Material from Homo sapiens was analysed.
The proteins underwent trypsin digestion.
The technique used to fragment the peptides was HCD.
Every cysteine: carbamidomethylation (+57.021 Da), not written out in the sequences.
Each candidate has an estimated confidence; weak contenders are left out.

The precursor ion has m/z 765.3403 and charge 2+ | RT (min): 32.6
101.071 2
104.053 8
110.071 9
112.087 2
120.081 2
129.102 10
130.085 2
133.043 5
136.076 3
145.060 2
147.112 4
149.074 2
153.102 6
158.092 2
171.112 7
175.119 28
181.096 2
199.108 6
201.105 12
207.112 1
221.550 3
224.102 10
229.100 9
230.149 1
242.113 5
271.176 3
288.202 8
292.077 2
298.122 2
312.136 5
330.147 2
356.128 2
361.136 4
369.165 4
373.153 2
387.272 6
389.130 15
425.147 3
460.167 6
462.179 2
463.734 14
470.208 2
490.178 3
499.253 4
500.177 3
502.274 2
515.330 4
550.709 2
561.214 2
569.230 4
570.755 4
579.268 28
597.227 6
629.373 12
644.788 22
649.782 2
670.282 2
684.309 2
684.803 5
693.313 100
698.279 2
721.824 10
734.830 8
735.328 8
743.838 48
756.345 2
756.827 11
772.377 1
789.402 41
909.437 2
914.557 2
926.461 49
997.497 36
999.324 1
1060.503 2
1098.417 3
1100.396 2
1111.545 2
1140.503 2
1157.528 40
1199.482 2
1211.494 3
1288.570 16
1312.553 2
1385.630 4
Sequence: (+43.01)-TPMCAHCNQVIR
Probability: 99%
PTMs: carbamylation on the N-terminus | Molecular formula: C60H100N22O19S3 | Calculated monoisotopic mass: 1528.6697 Da | Cleavages seen: 11 of 11 | Source protein: PDZ and LIM domain protein 5 (PDLIM5, Q96HC4) | Protein's organism: Homo sapiens | Precursor neutral mass: 1528.666 Da | Residues the ladder does not order: none
What each peak is: 693.313: y11++; 926.461: y7; 789.402: y6; 1157.528: y9; 997.497: y8; 579.268: y9++; 175.119: y1; 644.788: y10++; 1288.570: y10; 389.130: internal PMC; 463.734: y7++; 201.105: internal PM-CO; 629.373: y5; 756.827: precursor-NH3++; 224.102: b2-H2O; 110.071: imm. H; 229.100: internal PM; 288.202: y2; 104.053: imm. M; 460.167: internal PMCA; 387.272: y3; 597.227: internal PMCAH; 684.803: y11-NH3++; 242.113: b2; 133.043: imm. C(cam); 499.253: y8++; 570.755: y9-NH3++; 515.330: y4; 1385.630: y11; 500.177: internal MCAH; 271.176: y2-NH3; 1140.503: y9-NH3; 158.092: y1-NH3; 101.071: imm. Q; 292.077: internal MC; 145.060: b1; 909.437: y7-NH3; 373.153: b3; 112.087: imm. R-NH3; 772.377: y6-NH3